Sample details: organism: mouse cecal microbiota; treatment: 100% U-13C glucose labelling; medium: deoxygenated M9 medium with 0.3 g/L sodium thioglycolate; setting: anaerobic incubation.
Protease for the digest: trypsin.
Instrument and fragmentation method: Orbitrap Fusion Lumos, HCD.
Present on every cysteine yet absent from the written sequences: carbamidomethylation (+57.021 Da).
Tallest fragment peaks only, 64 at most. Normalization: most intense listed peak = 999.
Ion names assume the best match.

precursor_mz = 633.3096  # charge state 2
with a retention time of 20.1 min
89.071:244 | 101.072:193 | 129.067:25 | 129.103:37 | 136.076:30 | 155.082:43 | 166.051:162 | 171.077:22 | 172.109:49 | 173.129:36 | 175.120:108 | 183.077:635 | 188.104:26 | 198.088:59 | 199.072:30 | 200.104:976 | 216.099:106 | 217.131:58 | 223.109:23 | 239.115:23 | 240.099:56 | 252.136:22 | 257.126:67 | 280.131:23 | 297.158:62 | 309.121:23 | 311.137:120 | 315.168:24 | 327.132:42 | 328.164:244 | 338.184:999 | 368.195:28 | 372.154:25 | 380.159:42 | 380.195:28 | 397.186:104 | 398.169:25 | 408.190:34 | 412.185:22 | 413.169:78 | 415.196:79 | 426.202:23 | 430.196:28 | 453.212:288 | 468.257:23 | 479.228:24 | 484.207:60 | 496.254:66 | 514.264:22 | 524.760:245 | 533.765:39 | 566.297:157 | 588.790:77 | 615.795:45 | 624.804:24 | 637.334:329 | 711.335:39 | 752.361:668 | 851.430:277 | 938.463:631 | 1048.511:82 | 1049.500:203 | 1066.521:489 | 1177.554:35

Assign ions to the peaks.
175.120,y1 +R
338.184,y2 +Y
453.212,y3 +D
566.297,y4 +I
637.334,y5 +A
752.361,y6 +D
851.430,y7 +V
938.463,y8 +S
1066.521,y9 +Q
533.765,y9++
200.104,b2 +AQ
328.164,b3 +Q
415.196,b4 +S
514.264,b5 +V
1048.511,y9-H2O
1049.500,y9-NH3
524.760,y9-H2O++
1177.554,y10-NH3
588.790,y10-H2O++
183.077,b2-NH3
311.137,b3-NH3
397.186,b4-H2O
398.169,b4-NH3
496.254,b5-H2O
172.109,a2
624.804,precursor-NH3++
188.104,internal QS-CO
198.088,internal QS-H2O
216.099,internal QS
257.126,internal QQ
297.158,internal QSV-H2O
315.168,internal QSV
430.196,internal QSVD
101.072,imm Q
136.076,imm Y

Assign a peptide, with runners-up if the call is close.
AQQSVDAIDYR (99%)

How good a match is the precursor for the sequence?
That is an error of -0.1 ppm, since the calculated m/z is 633.3097.